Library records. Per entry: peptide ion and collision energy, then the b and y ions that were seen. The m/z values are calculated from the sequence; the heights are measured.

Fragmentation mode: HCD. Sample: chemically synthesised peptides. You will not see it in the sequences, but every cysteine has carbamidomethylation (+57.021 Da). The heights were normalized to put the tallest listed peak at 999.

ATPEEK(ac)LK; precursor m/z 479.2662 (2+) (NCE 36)
147.113 280 y1+
173.092 250 b2+
260.197 140 y2+
393.224 999 y6++
430.302 240 y3+
443.748 20 y7++
559.345 440 y4+
688.388 689 y5+
785.440 460 y6+

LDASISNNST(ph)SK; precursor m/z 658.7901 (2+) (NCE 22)
147.113 20 y1+
229.118 290 b2+
234.145 40 y2+
300.155 210 b3+
387.187 190 b4+
415.159 40 y3+
465.700 40 y8++
500.271 160 b5+
502.191 30 y4+
509.216 30 y9++
544.735 250 y10++
587.304 30 b6+
602.248 40 y11++
616.234 60 y5+
730.277 170 y6+
815.389 30 b8+
817.309 999 y7+
902.421 30 b9+
930.393 340 y8+
1017.425 310 y9+
1088.462 250 y10+
1203.489 70 y11+

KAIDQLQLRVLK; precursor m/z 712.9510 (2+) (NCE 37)
147.113 333 y1+
200.139 300 b2+
260.197 117 y2+
313.223 300 b3+
359.265 83 y3+
428.250 216 b4+
499.329 50 y8++
515.366 300 y4+
533.822 316 b9++
556.309 67 b5+
556.843 67 y9++
583.356 117 b10++
613.385 100 y10++
628.450 283 y5+
639.898 100 b11++
648.904 117 y11++
669.393 100 b6+
756.509 599 y6+
869.593 732 y7+
910.536 50 b8+
997.652 949 y8+
1066.637 67 b9+
1112.679 999 y9+
1225.763 599 y10+
1296.800 699 y11+

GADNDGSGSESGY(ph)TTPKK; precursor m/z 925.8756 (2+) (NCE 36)
129.066 180 b2+
147.113 130 y1+
244.093 210 b3+
275.208 170 y2+
358.136 50 b4+
372.261 999 y3+
473.163 150 b5+
473.308 200 y4+
530.184 30 b6+
574.356 200 y5+
689.798 40 y13++
817.386 100 y6+
874.407 260 y7+
961.439 619 y8+
1090.482 130 y9+
1177.514 240 y10+
1234.535 460 y11+
1321.567 190 y12+
1378.589 290 y13+

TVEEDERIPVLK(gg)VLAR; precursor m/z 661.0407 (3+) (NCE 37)
175.119 140 y1+
201.123 260 b2+
246.156 40 y2+
330.166 40 b3+
359.240 60 y3+
458.309 90 y4+
505.329 30 y8++
639.922 120 y10++
700.446 100 y5+
704.443 609 y11++
761.957 140 y12++
813.531 110 y6+
826.478 230 y13++
859.379 50 b7+
890.999 999 y14++
912.599 30 y7+
940.534 60 y15++
972.463 20 b8+
1009.652 270 y8+
1122.736 50 y9+
1168.584 20 b10+